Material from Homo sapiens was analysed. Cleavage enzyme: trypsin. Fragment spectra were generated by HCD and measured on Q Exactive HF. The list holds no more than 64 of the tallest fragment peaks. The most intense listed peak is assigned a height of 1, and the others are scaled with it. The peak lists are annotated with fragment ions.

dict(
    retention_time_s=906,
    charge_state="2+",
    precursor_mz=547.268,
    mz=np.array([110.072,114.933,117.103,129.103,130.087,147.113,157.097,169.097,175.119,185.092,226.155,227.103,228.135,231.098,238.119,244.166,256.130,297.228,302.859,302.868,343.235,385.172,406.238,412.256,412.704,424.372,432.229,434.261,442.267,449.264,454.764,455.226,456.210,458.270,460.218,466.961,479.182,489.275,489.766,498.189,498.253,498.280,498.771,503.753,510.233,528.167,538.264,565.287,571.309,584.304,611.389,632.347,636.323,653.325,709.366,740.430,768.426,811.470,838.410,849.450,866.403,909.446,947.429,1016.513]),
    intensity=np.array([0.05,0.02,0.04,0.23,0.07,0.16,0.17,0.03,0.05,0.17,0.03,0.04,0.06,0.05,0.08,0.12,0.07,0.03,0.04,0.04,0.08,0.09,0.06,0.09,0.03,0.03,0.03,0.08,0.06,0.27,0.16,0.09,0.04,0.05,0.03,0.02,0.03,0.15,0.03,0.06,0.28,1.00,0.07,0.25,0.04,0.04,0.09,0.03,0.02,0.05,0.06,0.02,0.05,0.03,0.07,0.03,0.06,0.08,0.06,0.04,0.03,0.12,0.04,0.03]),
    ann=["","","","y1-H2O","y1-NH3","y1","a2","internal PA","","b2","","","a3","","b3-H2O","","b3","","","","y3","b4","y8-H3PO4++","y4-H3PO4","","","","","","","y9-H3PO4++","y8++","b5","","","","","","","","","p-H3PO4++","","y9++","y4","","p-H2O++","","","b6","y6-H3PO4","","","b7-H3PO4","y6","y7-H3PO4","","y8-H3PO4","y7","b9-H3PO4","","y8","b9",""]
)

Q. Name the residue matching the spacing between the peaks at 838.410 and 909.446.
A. Gap: 71.036 | Match: alanine (A) | Residue mass: 71.037

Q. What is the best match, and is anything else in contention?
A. SPAEAKS(+79.97)PVK
Probability correct: 0.99

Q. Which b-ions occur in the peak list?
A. b2, b3, b4, b5, b6 and b9.

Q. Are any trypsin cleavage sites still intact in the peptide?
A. 1 found, after K6.